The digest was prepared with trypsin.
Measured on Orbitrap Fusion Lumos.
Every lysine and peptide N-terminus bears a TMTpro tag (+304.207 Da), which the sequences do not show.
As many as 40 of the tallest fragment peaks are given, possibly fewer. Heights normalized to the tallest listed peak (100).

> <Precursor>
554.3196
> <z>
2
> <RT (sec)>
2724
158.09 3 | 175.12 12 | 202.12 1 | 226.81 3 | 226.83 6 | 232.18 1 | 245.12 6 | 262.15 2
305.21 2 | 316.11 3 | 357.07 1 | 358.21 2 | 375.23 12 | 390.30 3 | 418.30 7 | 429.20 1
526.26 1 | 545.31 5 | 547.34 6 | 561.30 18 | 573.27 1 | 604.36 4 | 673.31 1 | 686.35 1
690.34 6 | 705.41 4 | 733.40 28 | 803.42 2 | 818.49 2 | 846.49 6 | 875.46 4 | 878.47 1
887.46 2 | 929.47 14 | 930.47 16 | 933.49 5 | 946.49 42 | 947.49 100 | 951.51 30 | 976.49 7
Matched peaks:
- y1-NH3, 158.09
- y1, 175.12
- y2-NH3, 245.12
- y2, 262.15
- whole tag, 305.21
- internal EGE, 316.11
- y3-NH3, 358.21
- y3, 375.23
- a1, 390.30
- b1, 418.30
- internal EGEI, 429.20
- precursor-H2O 2+, 545.31
- b2, 547.34
- y5, 561.30
- b3, 604.36
- y6-NH3, 673.31
- y6, 690.34
- a4, 705.41
- b4, 733.40
- a5, 818.49
- b5, 846.49
Top candidate: IEGEISR [95%]
PTMs: only the fixed ones
Calculated monoisotopic mass: 1106.6256 Da
Precursor mass error: -0.9 ppm
Explained intensity: 36%
Bond coverage: 6 of 6
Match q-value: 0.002
Neutral mass: 1106.625 Da
Order not fixed by the main ion series: none